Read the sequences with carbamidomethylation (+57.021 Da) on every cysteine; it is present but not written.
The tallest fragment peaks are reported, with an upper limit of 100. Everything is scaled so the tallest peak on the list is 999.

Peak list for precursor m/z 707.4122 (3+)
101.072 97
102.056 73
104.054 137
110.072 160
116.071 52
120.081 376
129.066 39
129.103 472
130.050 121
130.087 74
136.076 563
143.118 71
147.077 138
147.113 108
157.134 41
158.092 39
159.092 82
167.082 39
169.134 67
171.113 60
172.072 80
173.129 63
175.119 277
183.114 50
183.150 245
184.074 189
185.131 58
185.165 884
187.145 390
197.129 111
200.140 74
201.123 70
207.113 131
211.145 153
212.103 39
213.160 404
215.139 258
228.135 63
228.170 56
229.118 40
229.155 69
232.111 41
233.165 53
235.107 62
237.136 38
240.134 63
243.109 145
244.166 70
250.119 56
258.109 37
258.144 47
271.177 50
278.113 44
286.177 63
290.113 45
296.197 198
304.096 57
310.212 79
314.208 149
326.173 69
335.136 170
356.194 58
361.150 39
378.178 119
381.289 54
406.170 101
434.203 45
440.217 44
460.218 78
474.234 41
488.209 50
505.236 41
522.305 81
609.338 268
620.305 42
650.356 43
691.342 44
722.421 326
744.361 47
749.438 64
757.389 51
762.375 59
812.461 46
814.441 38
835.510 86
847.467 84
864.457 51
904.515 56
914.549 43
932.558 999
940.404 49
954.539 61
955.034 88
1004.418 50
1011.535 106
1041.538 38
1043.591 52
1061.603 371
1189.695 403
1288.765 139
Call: VLTLAGNYVKEPILSSFIR (firm)
Mass error: +5.0 ppm; Cleavages seen: 12 of 18; Source protein: AP-1 complex subunit gamma (NCU04121, Q1K7M9); Location: 430-448; Species: Neurospora crassa; Measured neutral mass: 2119.215 Da; Residues whose order the peaks leave open: V1-L2, A5-Y8, S16-I18
Annotation: 175.119 y1 | 522.305 y4 | 609.338 y5 | 722.421 y6 | 835.510 y7 | 932.558 y8 | 1061.603 y9 | 1189.695 y10 | 1288.765 y11 | 847.467 y15++ | 954.539 y17++ | 213.160 b2 | 314.208 b3 | 158.092 y1-NH3 | 271.177 y2-NH3 | 914.549 y8-H2O | 1043.591 y9-H2O | 296.197 b3-H2O | 814.441 b8-H2O | 185.165 a2 | 101.072 internal-AG-CO | 129.066 internal-AG | 172.072 internal-GN | 173.129 internal-LS-CO | 183.114 internal-LS-H2O | 183.150 internal-PI-CO | 187.145 internal-LT-CO | 197.129 internal-LT-H2O | 201.123 internal-LS | 207.113 internal-SF-CO | 211.145 internal-PI | 215.139 internal-LT | 228.170 internal-VK | 235.107 internal-SF | 240.134 internal-KE-H2O | 243.109 internal-AGN | 250.119 internal-NY-CO | 258.144 internal-KE | 278.113 internal-NY | 286.177 internal-TLA | 335.136 internal-GNY | 356.194 internal-LAGN | 406.170 internal-AGNY | 434.203 internal-GNYV | 102.056 immonium E | 120.081 immonium F | 136.076 immonium Y | 955.034 y17++ M+1

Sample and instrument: The sample is from Neurospora crassa. Recorded for this sample: strain: FGSC 2489; genotype: wild type; medium: Vogel's salts, pre-grown on 2% sucrose; treatment: D-galacturonic acid + L-rhamnose; dose: 1 mM each; time: 2 minute. Digestion protease: trypsin. Instrument = Q Exactive.